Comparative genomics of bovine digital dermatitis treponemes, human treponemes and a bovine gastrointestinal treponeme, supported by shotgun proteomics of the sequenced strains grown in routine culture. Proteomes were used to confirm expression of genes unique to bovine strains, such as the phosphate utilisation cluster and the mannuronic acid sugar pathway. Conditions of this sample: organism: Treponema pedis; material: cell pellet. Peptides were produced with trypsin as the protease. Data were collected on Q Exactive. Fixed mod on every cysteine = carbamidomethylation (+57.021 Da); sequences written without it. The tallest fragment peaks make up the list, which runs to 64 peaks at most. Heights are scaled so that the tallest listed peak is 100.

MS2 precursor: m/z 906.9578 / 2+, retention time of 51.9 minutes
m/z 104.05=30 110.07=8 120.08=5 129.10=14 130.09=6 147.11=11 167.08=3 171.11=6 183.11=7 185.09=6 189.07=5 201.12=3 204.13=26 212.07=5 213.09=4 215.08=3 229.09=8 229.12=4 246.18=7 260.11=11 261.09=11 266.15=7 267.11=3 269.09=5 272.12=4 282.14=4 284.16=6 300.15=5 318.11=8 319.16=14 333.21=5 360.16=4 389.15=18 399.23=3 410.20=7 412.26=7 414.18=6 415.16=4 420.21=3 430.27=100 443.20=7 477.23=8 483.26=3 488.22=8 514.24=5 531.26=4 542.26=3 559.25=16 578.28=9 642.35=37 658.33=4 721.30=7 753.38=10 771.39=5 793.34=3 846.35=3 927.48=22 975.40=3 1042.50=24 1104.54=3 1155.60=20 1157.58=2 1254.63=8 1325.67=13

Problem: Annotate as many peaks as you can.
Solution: imm(M) at 104.05 | y1-18 at 129.10 | y1-17 at 130.09 | y1 at 147.11 | internal PS-18 at 167.08 | internal VA at 171.11 | internal PS at 185.09 | internal GM at 189.07 | internal EV-28 at 201.12 | internal PD at 213.09 | internal EV at 229.12 | y2 at 246.18 | b3 at 260.11 | internal ME at 261.09 | internal PSV-18 at 266.15 | internal DGV at 272.12 | internal EVA-18 at 282.14 | internal PSV at 284.16 | internal EVA at 300.15 | internal GME at 318.11 | y3 at 333.21 | internal MEV at 360.16 | b4 at 389.15 | internal EVAV at 399.23 | y4-18 at 412.26 | y4 at 430.27 | b5 at 488.22 | a6 at 531.26 | b6 at 559.25 | y6 at 642.35 | b7 at 658.33 | y7-18 at 753.38 | b8 at 771.39 | y9 at 927.48 | y10 at 1042.50 | y11 at 1155.60 | y13 at 1325.67

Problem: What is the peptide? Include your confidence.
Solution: AGMEVAVIDGVEPDPSVK
ID confidence: confident

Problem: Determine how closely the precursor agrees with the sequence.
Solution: m/z (calc) = 906.9560; error = +1.9 ppm.

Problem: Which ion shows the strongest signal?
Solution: Ion: y4. m/z: 430.27. Corresponds to the last 4 residues (PSVK), charge 1+.

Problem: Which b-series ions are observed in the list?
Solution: b3, b4, b5, b6, b7 and b8.

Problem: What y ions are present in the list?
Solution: y1, y2, y3, y4, y6, y9, y10, y11 and y13.